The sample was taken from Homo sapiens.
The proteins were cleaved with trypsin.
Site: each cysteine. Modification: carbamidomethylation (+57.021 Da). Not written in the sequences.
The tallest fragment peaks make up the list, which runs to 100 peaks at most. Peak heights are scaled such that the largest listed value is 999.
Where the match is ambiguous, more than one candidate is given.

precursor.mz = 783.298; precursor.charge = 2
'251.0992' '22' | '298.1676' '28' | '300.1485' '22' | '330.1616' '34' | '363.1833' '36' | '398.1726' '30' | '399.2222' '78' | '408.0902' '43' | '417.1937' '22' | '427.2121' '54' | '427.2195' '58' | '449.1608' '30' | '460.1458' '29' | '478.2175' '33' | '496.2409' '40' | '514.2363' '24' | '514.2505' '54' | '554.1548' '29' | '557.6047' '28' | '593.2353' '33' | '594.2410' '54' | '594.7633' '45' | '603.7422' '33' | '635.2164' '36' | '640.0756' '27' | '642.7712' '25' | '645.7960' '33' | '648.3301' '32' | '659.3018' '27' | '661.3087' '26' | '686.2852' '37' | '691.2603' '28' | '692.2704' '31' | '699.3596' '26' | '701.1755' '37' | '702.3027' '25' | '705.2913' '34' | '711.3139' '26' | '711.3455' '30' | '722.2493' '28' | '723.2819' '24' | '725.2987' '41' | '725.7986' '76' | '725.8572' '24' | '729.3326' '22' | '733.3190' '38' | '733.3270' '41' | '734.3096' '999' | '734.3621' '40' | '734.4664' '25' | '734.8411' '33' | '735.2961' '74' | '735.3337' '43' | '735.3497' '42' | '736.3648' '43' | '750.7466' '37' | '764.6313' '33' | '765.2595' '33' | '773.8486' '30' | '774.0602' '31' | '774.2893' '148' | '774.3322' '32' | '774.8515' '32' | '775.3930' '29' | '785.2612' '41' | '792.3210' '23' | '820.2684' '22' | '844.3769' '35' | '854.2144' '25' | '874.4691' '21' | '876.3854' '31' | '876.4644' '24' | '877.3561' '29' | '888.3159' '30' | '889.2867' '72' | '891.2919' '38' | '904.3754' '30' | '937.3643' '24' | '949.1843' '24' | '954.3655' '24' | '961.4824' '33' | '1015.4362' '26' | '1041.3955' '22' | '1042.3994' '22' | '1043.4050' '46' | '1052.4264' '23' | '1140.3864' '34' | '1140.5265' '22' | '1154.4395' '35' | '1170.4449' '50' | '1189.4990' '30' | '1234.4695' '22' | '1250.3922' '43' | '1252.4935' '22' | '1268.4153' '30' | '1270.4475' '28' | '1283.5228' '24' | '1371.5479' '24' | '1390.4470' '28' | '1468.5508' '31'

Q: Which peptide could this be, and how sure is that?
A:
- PSIESYS[Phospho]EDDESK: 95%

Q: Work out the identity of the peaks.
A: 363.18 [y3], 399.22 [a4], 427.22 [b4], 478.22 [y4], 496.24 [b5-H2O], 514.25 [b5], 593.24 [y5], 659.30 [b6-H2O], 691.26 [y11++], 734.31 [prec-H3PO4++], 774.29 [prec-H2O++], 889.29 [y7], 954.37 [y8-H3PO4], 1041.40 [y9-H3PO4], 1042.40 [y9-H3PO4 isotope], 1170.44 [y10-H3PO4], 1234.47 [b11-H3PO4], 1250.39 [y10-H2O], 1268.42 [y10], 1283.52 [y11-H3PO4], 1468.55 [y12]